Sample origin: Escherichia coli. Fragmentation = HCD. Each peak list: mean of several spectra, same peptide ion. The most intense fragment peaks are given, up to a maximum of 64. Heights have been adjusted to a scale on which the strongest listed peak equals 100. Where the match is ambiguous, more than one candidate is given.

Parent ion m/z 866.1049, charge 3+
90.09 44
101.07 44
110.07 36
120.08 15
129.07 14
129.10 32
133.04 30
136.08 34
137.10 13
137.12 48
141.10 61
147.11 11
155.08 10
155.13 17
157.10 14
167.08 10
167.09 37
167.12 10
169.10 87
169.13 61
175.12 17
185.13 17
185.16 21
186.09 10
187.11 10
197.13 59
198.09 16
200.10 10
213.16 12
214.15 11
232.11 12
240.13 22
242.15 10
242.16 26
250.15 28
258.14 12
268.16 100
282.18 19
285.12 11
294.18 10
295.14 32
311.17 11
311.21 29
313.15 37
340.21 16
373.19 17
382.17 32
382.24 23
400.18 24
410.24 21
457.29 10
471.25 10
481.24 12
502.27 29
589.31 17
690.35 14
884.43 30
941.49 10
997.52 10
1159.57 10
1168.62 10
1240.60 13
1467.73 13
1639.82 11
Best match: APVAAPSQSVATGAVNE(+57.02)IH(+57.02)TSPYSK
Confidence in the match: 55%
Fragment annotation:
  101.07 Q immonium
  110.07 H immonium
  129.10 y_1-H2O+
  136.08 Y immonium
  141.10 a_2+
  147.11 y_1+
  169.10 b_2+
  240.13 internal-AAP
  242.15 internal-VAA
  250.15 b_3-H2O+
  258.14 internal-SVA
  268.16 b_3+
  295.14 internal-PSQ-H2O
  313.15 internal-PSQ
  382.17 internal-VNE(+57.02)-H2O
  382.24 a_5+
  400.18 internal-VNE(+57.02)
  410.24 b_5+